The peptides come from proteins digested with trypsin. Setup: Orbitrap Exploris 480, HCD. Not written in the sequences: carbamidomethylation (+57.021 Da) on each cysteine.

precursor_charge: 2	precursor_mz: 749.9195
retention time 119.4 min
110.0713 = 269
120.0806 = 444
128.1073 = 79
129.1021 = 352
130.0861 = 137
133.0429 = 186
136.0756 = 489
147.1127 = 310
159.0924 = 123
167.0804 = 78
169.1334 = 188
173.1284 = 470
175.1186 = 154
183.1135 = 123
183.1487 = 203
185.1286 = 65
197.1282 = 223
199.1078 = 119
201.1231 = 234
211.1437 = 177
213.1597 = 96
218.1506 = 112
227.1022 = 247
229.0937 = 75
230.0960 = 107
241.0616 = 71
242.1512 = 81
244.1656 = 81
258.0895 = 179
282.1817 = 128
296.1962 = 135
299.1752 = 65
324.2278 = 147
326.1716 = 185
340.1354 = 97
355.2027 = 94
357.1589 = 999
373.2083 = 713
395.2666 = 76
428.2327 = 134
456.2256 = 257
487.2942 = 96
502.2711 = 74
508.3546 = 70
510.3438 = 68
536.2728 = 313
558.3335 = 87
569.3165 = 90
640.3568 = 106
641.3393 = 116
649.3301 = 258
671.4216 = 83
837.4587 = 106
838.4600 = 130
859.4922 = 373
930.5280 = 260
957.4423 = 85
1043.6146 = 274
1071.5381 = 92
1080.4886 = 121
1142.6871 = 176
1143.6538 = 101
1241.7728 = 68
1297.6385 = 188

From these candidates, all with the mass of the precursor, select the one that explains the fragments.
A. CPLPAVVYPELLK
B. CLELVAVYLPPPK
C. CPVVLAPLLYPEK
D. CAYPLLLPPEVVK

C, namely CPVVLAPLLYPEK. The counts of b and y ions that match are 3 for A, 2 for B, 12 for C and 1 for D.

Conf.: 99%
Identified fragments:
mz,ion
129.1021,y1-H2O
130.0861,y1-NH3
133.0429,a1
136.0756,imm Y
147.1127,y1
169.1334,internal PV-CO
183.1487,internal PL-CO
185.1286,internal LA
197.1282,internal PV
199.1078,internal PE-CO
211.1437,internal PL
213.1597,internal VL
227.1022,internal PE
230.0960,a2
258.0895,b2
282.1817,internal LAP
296.1962,internal PVV
324.2278,internal PLL
355.2027,y3-H2O
357.1589,b3
373.2083,y3
395.2666,internal LAPL
428.2327,a4
456.2256,b4
487.2942,internal PLLY
536.2728,y4
569.3165,b5
640.3568,b6
859.4922,y7
930.5280,y8
1043.6146,y9
1142.6871,y10